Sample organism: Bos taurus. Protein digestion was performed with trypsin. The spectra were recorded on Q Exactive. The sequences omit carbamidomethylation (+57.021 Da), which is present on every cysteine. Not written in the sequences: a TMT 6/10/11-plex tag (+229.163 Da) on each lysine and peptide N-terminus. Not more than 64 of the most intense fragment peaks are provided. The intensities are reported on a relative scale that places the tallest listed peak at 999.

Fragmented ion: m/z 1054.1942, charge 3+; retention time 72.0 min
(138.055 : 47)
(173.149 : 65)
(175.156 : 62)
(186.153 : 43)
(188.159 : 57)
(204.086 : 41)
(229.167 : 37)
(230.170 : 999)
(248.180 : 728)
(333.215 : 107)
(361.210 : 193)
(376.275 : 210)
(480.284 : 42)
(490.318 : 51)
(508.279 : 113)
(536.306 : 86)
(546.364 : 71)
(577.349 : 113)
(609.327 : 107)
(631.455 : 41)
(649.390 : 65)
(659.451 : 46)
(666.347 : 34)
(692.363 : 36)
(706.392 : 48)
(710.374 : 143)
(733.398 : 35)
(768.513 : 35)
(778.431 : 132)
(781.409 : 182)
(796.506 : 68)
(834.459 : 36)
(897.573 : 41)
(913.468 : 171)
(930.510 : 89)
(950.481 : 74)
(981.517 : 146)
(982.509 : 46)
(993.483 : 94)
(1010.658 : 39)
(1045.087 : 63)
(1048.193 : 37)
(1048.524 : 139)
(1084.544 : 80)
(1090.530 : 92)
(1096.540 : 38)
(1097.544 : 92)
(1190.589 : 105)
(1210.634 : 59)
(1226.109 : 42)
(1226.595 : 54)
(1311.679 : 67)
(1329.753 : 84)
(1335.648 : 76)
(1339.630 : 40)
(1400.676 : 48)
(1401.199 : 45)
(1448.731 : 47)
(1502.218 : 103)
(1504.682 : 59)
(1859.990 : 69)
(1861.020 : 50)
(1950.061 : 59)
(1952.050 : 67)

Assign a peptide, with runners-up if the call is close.
* MFTTAPDQVDKENEDFQESNK, probability 99%

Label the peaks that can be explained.
230.17 tag ion
333.22 a1
361.21 b1
376.28 y1
480.28 a2
490.32 y2
508.28 b2
577.35 y3
609.33 b3
692.36 b4-H2O
706.39 y4
710.37 b4
781.41 b5
913.47 y11 2+
981.52 y6
993.48 b7
1048.19 prec-H2O 3+
1048.52 prec-NH3 3+
1084.54 y14 2+
1090.53 b15 2+
1096.54 y7
1190.59 y16 2+
1226.11 y17 2+
1335.65 b10
1339.63 y9
1400.68 y20 2+

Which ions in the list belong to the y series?
y1, y2, y3, y4, y6, y7, y9, y11, y14, y16, y17 and y20.

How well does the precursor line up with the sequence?
m/z calculated: 1054.1952. Resulting error: -1.0 ppm.